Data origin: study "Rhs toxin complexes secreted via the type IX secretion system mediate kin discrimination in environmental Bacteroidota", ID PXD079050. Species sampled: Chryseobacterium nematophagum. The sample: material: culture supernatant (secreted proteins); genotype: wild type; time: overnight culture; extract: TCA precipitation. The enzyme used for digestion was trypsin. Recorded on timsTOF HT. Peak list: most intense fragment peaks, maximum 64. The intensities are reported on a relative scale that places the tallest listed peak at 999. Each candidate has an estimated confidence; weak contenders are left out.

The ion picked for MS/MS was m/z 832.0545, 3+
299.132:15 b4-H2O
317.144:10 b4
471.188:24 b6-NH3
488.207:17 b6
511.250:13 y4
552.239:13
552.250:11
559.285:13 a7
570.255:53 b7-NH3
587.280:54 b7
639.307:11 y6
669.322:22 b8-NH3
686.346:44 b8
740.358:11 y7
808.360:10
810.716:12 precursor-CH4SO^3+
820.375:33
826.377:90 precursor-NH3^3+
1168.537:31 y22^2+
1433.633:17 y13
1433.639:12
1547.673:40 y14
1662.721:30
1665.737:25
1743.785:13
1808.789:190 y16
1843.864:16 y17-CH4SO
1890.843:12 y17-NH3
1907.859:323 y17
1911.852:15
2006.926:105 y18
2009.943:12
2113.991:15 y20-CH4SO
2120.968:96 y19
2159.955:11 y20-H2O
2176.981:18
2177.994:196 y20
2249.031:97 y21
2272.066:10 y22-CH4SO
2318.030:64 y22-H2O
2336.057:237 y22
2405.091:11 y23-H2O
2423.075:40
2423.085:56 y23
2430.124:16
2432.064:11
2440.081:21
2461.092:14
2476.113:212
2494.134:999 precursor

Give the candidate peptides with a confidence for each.
ASSAGNVVFNNSM(+15.99)RESSTGASYNK (0.99)

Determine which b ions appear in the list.
b4, b6, b7 and b8.

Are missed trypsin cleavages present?
Missed after R14; count 1.

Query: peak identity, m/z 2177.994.
That peak, m/z 2177.994, is y20: the last 20 residues (GNVVFNNSMRESSTGASYNK), charge 1+.

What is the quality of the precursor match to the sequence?
The calculated m/z comes out at 832.0470, for an error of +9.1 ppm.